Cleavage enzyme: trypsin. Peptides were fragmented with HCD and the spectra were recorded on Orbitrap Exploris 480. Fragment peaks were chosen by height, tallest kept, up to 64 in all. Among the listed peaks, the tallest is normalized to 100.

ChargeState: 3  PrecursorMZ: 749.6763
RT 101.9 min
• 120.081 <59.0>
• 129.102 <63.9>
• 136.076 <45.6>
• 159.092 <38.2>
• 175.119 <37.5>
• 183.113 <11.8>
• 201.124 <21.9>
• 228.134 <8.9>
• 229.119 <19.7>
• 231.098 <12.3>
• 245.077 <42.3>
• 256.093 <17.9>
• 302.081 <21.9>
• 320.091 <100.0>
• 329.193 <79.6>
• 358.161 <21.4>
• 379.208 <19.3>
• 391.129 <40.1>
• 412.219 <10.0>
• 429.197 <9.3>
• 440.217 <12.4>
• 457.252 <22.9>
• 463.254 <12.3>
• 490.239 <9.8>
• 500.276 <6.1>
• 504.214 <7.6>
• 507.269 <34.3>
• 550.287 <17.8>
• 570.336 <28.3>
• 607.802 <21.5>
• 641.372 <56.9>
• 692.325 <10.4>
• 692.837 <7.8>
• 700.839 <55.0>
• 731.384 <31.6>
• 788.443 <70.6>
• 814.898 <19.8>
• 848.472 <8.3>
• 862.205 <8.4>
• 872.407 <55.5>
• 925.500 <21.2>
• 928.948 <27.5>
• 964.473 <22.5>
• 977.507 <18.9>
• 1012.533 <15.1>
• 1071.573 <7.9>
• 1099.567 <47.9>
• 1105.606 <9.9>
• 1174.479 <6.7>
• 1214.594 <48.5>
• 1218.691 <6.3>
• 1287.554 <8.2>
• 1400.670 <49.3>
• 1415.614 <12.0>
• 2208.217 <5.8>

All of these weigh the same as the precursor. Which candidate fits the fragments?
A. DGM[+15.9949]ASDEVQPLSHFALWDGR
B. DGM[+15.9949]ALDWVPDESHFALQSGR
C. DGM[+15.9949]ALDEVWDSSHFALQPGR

C

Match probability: 99%
Peak annotations: b3 320.091, y3 329.193, y7 788.443, immonium F 120.081, y6 641.372, y15²⁺ 872.407, y12²⁺ 700.839, y12 1400.670, y11 1214.594, y10 1099.567, internal DE 245.077, b4 391.129, immonium W 159.092, y1 175.119, y5 570.336, y16²⁺ 928.948, y4 457.252, y17²⁺ 964.473, internal LD-CO 201.124, b3-H2O 302.081, y11²⁺ 607.802, internal LDE 358.161, y8 925.500, y14²⁺ 814.898, internal LD 229.119, b3-CH4SO 256.093, y10²⁺ 550.287, y9 1012.533, b5-CH4SO 440.217, y8²⁺ 463.254, y12-NH3²⁺ 692.325, internal ALDE 429.197, b5 504.214